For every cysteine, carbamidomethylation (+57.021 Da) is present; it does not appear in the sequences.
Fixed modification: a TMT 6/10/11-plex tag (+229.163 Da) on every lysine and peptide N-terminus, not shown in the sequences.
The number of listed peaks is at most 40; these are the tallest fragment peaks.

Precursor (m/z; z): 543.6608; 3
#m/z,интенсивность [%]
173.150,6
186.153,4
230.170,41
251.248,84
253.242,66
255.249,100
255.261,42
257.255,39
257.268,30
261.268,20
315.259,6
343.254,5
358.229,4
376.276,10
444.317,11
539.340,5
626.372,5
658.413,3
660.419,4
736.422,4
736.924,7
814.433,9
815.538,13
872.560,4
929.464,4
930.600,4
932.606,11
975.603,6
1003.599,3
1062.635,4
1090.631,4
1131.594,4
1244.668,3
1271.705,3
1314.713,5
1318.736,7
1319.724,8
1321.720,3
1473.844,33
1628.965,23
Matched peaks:
ion	m/z
y1	376.276
y2	539.340
y3	626.372
y5	814.433
y6	929.464
b1	343.254
b3	815.538
b4	872.560
b5	1003.599
b6	1090.631
a1	315.259
a5	975.603
a6	1062.635
parent	1628.965
intact tag	230.170
Assignment: IKDGMSYK (0.90)
Chemical formula: C65[13C]12H128N13[15N]3O19S | Theoretical neutral mass: 1627.9576 Da | Share of listed intensity explained: 22% | Backbone bonds with an ion: 7 of 7 | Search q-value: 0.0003 | Precursor neutral mass: 1627.961 Da

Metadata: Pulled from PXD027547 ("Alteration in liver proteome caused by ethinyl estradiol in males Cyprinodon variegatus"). The sample under study is from Cyprinodon variegatus. Conditions of this sample: run type: fraction series; material: liver; sex: male; TMT mix: 5 ethinyl estradiol 100 ng/L pools and 5 solvent control (DMSO) pools; time: 7 days exposure. Peptides were produced with trypsin as the protease. Tandem mass spectra were obtained on LTQ Orbitrap Elite.